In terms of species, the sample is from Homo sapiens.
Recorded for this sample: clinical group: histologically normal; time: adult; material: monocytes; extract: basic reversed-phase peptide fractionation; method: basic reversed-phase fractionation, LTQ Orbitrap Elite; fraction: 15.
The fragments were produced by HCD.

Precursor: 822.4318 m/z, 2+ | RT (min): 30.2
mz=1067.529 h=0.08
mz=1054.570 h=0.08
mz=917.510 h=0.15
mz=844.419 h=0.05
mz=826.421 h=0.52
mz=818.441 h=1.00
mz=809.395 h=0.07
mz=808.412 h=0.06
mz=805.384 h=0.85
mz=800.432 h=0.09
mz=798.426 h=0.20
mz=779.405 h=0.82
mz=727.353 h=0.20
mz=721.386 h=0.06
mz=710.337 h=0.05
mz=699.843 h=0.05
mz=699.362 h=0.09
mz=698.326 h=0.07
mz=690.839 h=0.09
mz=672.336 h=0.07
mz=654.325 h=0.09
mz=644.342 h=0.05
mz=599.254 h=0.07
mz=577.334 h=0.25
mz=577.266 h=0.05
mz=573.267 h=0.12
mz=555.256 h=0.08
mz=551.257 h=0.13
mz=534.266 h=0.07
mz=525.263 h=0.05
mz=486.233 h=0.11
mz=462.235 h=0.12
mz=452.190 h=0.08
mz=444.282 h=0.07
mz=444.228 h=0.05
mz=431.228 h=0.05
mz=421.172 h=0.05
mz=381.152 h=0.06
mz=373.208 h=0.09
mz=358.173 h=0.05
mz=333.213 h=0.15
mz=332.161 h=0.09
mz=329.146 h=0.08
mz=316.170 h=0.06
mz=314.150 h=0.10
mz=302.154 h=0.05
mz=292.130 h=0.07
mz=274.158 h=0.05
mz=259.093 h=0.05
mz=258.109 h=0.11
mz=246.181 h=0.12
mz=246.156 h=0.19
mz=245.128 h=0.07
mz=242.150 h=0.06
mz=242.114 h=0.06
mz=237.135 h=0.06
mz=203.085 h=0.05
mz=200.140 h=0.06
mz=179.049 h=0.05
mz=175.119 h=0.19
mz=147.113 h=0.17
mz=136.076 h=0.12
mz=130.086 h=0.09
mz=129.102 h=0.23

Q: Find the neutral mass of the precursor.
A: 1642.849 Da, i.e. (m/z − 1.00728) × 2.

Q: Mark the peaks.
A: y1 +K (147.113), y2 +V (246.181), y3 +S (333.213), y5 +PF (577.334), y7 +GS (721.386), y8 +P (818.441), y9 +V (917.510), y10 +H (1054.570), b4 (462.235), b6 +QH (727.353), b7 +V (826.421), b10 +PGS (1067.529), b10(2+) (534.266), b13(2+) +PFS (699.843), y1-18 (129.102), y1-17 (130.086), y8-18 (800.432), b4-18 (444.228), b5-17 (573.267), b7-18 (808.412), b7-17 (809.395), b10-18(2+) (525.263), b13-18(2+) (690.839), a6 (699.362), a7 (798.426), HV internal (237.135), PGS internal (242.114), PF internal (245.128), SPF-18 internal (314.150), SPF internal (332.161), DQH internal (381.152), PFSV internal (431.228), ADQH internal (452.190), PGSPF internal (486.233)

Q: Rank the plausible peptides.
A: KFADQHVPGSPFSVK
Est. probability: 0.99

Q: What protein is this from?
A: Filamin-A (FLNA, P21333), residues 2119 to 2133.

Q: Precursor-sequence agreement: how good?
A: Theory gives m/z 822.4306; the error is then +1.4 ppm.

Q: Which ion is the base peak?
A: What appears at m/z 818.441 is y8, namely the last 8 residues (PGSPFSVK), charge 1+.

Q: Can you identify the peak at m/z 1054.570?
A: m/z 1054.570 corresponds to y10, i.e. the last 10 residues (HVPGSPFSVK), charge 1+.